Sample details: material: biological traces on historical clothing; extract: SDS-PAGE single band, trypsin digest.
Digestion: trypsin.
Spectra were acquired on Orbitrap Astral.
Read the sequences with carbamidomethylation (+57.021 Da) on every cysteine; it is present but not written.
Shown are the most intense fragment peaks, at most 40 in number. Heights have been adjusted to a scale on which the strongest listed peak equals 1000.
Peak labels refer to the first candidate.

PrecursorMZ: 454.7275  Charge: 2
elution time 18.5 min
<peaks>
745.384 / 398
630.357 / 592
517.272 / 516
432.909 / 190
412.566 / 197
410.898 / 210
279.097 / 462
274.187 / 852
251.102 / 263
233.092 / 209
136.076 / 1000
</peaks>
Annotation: 274.19 is y2, 517.27 is y5, 630.36 is y6, 745.38 is y7, 279.10 is b2, 251.10 is a2, 136.08 is imm. Y
Best match: YDLGADVR [0.99]
Mods: none; Elemental formula: C39H61N11O14; Precursor mass error: +0.6 ppm; Explained intensity: 84%; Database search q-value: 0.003; Measured neutral mass: 907.440 Da; Cleavage: one end was not made by the enzyme; Stretches of unproven order: G4-D6, V7-R8